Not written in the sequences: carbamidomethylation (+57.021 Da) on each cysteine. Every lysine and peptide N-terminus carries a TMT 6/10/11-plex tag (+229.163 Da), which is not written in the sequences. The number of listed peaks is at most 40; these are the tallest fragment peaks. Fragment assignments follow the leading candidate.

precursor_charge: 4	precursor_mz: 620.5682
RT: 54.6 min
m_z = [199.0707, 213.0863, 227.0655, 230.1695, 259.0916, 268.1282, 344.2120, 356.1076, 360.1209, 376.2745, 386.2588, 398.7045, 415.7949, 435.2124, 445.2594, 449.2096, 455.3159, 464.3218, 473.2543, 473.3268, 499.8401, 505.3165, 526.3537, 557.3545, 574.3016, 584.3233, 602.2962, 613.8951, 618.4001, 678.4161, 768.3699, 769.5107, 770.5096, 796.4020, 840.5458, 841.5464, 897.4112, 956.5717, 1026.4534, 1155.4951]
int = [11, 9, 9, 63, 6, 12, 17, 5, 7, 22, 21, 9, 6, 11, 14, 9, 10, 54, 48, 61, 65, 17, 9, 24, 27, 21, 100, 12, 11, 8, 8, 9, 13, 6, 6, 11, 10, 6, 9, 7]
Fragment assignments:
mz,ion
376.2745,y(1) +K
473.3268,y(2) +P
415.7949,y(3)^2 +K
464.3218,y(4)^2 +P
499.8401,y(5)^2 +A
557.3545,y(6)^2 +D
613.8951,y(7)^2 +I
678.4161,y(8)^2 +E
344.2120,b(1) +N
473.2543,b(2) +E
602.2962,b(3) +E
455.3159,y(2)-18
768.3699,b(5)-98
897.4112,b(6)-98
1026.4534,b(7)-98
1155.4951,b(8)-98
445.2594,a(2)
574.3016,a(3)
259.0916,internal-EE
526.3537,internal-APK
230.1695,tag ion
Candidate: NEEPS(+79.97)EEEIDAPKPK (near certain, 99%)
Monoisotopic mass: 2478.2500 Da | Mass error: -2.5 ppm | Intensity explained: 74% | Order not shown by the fragments: P4-E7

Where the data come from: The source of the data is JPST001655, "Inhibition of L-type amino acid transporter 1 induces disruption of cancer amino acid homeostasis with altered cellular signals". Taxonomy: Homo sapiens. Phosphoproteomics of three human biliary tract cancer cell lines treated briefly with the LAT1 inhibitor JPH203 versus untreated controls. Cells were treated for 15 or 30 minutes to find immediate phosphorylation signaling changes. Sample details: material: biliary tract cancer cells; strain: KKU-055; time: 30 min; extract: Fe(III)-IMAC phosphopeptide enrichment. Digestion: trypsin. The mass spectrometer was Q Exactive.